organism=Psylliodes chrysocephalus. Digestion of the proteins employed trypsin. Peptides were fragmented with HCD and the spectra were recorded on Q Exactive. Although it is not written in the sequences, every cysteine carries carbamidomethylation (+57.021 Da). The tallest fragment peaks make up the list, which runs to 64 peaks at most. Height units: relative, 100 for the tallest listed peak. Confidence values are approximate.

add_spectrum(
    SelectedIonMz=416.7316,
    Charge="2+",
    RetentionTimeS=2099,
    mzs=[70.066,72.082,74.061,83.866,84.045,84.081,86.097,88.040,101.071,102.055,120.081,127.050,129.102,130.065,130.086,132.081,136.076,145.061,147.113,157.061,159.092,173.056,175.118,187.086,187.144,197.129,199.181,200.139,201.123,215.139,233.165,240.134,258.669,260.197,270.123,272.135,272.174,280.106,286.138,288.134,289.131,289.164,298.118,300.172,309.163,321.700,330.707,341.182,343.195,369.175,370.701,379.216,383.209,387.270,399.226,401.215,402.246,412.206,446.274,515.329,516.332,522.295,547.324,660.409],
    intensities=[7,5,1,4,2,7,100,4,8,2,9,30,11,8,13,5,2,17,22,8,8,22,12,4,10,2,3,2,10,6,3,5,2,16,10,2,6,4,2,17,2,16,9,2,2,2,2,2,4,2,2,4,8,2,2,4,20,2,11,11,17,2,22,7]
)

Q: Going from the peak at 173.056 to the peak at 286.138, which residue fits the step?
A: A difference of 113.082 is observed; it matches leucine or isoleucine (L/I), residue mass 113.084.

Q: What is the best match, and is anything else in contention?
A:
* GDLTWIK: 98%

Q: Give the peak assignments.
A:
* 147.113 = y1
* 260.197 = y2
* 446.274 = y3
* 547.324 = y4
* 660.409 = y5
* 330.707 = y5^2
* 173.056 = b2
* 286.138 = b3
* 129.102 = y1-18
* 130.086 = y1-17
* 321.700 = y5-18^2
* 379.216 = y6-18^2
* 369.175 = b4-18
* 145.061 = a2
* 187.144 = internal-LT-28
* 197.129 = internal-LT-18
* 215.139 = internal-LT
* 270.123 = internal-TW-18
* 272.174 = internal-WI-28
* 288.134 = internal-TW
* 300.172 = internal-WI
* 383.209 = internal-LTW-18
* 401.215 = internal-LTW
* 74.061 = T immonium
* 84.081 = K-17 immonium
* 86.097 = L/I immonium
* 88.040 = D immonium
* 159.092 = W immonium

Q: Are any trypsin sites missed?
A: The peptide contains none.